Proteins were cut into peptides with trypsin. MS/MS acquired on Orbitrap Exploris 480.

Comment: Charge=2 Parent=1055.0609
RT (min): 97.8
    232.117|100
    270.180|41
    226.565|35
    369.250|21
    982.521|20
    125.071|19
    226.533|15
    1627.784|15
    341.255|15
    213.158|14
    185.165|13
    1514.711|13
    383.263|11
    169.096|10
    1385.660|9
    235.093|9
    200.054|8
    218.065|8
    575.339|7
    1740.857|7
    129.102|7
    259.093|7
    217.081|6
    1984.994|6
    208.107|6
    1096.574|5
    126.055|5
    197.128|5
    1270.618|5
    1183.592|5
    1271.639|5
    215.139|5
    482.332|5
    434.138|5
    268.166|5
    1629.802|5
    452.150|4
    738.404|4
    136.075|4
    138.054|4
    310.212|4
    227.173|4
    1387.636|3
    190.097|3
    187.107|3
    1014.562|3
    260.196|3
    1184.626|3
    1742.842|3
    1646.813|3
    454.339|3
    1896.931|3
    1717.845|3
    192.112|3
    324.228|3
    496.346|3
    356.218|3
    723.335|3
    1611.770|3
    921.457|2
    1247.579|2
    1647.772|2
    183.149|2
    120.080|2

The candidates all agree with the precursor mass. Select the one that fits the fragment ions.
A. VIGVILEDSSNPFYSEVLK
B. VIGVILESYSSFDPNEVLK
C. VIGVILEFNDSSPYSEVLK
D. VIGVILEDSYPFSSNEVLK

The peptide is VIGVILEDSSNPFYSEVLK (A). b and y ions that find a matching peak: 16 for A, 10 for B, 12 for C and 12 for D.

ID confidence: 0.99
What each peak is: b3+ 270.180; b4+ 369.250; y8+ 982.521; y14+ 1627.784; y3-H2O+ 341.255; b2+ 213.158; a2+ 185.165; y13+ 1514.711; internal-IGVI 383.263; y12+ 1385.660; y5+ 575.339; y15+ 1740.857; y1-H2O+ 129.102; y9+ 1096.574; y11+ 1270.618; y10+ 1183.592; b5+ 482.332; y6+ 738.404; Y immonium 136.075; y2+ 260.196; a5+ 454.339; y17+ 1896.931; internal-ILE 356.218; internal-PFYSEV 723.335; F immonium 120.080